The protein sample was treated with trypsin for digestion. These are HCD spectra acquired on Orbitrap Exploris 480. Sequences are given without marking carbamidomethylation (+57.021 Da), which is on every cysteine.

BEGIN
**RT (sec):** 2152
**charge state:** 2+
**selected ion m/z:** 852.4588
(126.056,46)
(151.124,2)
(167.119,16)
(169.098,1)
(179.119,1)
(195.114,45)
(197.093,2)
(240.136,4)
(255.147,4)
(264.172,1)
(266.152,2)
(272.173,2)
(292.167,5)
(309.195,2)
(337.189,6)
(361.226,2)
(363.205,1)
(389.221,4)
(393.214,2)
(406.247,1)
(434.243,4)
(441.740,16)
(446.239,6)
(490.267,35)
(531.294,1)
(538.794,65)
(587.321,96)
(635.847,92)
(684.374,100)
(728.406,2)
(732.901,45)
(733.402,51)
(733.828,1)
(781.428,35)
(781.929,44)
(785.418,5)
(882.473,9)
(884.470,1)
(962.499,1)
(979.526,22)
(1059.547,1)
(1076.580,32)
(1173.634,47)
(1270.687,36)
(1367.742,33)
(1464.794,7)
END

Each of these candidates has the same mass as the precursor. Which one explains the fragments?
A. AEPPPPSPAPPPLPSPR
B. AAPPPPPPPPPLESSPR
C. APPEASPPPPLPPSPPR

B fits best.

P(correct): 99%
Annotated peaks: 272.173 is y2; 446.239 is y4; 785.418 is y7; 882.473 is y8; 441.740 is y8++; 979.526 is y9; 490.267 is y9++; 1076.580 is y10; 538.794 is y10++; 1173.634 is y11; 587.321 is y11++; 1270.687 is y12; 635.847 is y12++; 1367.742 is y13; 684.374 is y13++; 1464.794 is y14; 732.901 is y14++; 781.428 is y15++; 240.136 is b3; 337.189 is b4; 434.243 is b5; 531.294 is b6; 255.147 is y2-NH3; 962.499 is y9-NH3; 1059.547 is y10-NH3; 309.195 is a4; 406.247 is a5; 167.119 is int. PP-CO; 169.098 is int. AP; 195.114 is int. PP; 266.152 is int. APP; 292.167 is int. PPP; 363.205 is int. APPP; 389.221 is int. PPPP; 733.402 is y14++ M+1; 781.929 is y15++ M+1